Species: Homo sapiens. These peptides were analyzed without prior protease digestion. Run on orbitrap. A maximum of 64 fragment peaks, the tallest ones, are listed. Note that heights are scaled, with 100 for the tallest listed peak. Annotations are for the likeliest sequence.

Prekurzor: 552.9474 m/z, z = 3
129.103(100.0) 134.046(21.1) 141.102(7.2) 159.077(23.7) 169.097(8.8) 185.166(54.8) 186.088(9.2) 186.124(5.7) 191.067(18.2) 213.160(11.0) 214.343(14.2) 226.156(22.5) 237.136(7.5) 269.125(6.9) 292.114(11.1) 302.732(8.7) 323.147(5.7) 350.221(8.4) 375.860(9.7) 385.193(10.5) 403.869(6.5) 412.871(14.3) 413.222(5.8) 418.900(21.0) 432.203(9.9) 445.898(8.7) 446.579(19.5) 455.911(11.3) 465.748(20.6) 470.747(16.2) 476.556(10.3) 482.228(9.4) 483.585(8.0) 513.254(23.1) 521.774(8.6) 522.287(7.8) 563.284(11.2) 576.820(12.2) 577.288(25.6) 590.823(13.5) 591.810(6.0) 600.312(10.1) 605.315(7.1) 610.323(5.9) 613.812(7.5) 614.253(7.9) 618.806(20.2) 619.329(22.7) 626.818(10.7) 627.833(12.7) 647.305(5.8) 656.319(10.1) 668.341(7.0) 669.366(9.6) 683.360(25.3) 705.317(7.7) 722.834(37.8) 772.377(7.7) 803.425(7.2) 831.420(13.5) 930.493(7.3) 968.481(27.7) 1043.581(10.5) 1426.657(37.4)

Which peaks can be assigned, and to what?
134.046: y1 +D, 191.067: y2 +G, 292.114: y3 +T, 614.253: y6 +HGQ, 722.834: y13^2+, 482.228: y13^3+, 772.377: y14^2+ +V, 213.160: b2 +IV, 350.221: b3 +H, 930.493: b8, 465.748: b8^2+, 1043.581: b9 +I, 522.287: b9^2+, 590.823: b10^2+ +H, 619.329: b11^2+ +G, 683.360: b12^2+ +Q, 1426.657: y13-18, 610.323: b11-18^2+, 185.166: a2, 323.147: HGQ internal

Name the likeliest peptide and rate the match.
  IVHERHGTIHGQTGD (confidence 0.99)